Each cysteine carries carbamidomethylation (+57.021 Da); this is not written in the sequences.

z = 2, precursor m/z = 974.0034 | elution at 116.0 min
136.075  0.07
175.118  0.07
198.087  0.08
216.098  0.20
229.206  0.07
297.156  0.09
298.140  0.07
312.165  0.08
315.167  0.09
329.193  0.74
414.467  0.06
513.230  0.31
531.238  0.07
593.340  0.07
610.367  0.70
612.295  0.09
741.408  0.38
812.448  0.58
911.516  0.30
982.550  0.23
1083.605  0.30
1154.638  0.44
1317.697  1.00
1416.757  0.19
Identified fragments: {"175.118": "y1", "329.193": "y3", "610.367": "y6", "741.408": "y7", "812.448": "y8", "911.516": "y9", "982.550": "y10", "1083.605": "y11", "1154.638": "y12", "1317.697": "y13", "1416.757": "y14", "531.238": "b5", "312.165": "y3-NH3", "593.340": "y6-NH3", "298.140": "b3-H2O", "513.230": "b5-H2O", "612.295": "b6-H2O", "198.087": "internal-NT-H2O", "216.098": "internal-NT", "297.156": "internal-TVN-H2O", "315.167": "internal-TVN", "136.075": "Y immonium"}
Possible sequences: {"DTVNTVYATAVAMPALPGR": "99%"}
Calculated mass: 1945.9931 Da
Mass error: -0.5 ppm
Cleavages seen: 11 of 18
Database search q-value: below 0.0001
From protein: Nematode cuticle collagen N-terminal domain-containing protein (col-122, Q22183)
Residues: 54-72
Organism: Caenorhabditis elegans
Residues whose order the peaks leave open: D1-T5, P14-L16, P17-G18

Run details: Species: Caenorhabditis elegans. Recorded for this sample: material: whole animals, neuronal proteins labelled by TurboID; genotype: pan-neuronal pkc-1(A160E) gain of function; pan-neuronal TurboID; time: young adult; extract: streptavidin-enriched proteins, total peptides. Proteolytic enzyme: trypsin. The measurements used Q Exactive HF as the mass spectrometer and HCD for fragmentation.